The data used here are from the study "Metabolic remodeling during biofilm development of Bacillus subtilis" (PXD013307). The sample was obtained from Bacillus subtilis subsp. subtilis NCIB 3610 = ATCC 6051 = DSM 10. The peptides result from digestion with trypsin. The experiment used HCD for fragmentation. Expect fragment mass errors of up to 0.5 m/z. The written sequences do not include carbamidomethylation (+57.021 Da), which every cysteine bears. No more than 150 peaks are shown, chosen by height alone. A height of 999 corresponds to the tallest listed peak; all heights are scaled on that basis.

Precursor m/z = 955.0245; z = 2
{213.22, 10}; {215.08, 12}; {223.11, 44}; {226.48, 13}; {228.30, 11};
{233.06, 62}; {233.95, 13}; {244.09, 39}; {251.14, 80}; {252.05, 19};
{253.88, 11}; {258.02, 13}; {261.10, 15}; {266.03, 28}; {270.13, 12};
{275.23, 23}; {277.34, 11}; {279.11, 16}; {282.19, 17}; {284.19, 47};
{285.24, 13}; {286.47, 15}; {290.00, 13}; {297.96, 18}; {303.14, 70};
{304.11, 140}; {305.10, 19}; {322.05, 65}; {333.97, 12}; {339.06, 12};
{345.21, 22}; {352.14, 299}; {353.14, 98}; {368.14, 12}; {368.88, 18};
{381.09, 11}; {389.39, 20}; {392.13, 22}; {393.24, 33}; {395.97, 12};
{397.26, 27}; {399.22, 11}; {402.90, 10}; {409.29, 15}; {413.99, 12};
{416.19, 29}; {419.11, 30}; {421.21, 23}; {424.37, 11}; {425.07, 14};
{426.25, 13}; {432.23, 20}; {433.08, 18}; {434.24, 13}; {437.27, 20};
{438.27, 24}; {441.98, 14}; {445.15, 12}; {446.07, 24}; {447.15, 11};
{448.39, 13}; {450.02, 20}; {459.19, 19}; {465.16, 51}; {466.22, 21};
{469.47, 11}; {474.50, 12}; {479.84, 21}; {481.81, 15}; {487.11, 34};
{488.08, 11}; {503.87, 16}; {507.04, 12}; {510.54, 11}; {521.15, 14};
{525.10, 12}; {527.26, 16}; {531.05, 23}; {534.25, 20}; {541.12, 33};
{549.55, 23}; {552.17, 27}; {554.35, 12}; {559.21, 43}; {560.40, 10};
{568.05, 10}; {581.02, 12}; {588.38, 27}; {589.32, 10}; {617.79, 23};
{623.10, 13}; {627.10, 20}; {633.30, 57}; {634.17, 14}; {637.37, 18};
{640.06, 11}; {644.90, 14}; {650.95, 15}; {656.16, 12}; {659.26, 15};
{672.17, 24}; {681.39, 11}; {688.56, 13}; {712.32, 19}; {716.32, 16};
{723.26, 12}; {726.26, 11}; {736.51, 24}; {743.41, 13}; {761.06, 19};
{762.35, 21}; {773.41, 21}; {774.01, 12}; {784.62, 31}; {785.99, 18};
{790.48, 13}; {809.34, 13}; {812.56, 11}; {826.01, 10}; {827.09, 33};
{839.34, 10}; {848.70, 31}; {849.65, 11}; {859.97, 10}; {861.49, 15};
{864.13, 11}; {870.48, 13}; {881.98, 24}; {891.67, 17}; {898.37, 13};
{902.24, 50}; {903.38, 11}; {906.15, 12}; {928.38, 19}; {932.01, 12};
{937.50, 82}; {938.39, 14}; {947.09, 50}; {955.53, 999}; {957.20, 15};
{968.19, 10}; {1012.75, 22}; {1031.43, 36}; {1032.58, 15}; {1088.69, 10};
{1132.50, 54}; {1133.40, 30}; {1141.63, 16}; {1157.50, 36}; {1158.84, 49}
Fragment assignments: 275.23 [y2], 1157.50 [y10], 215.08 [b2], 352.14 [b3], 465.16 [b4], 552.17 [b5], 881.98 [b16^2], 534.25 [b5-H2O], 1031.43 [b10-H2O], 353.14 [b3+i], 1032.58 [b10-H2O+i]
Ranking:
1. TLHISVTPEAVKDENKK (confidence 0.99)
Mods: none; Mass error: +1.5 ppm; Share of listed intensity explained: 14%; Bonds covered: 7 of 16; Source protein: Regulator of sigma-W protease RasP (rasP, O31754); Organism: Bacillus subtilis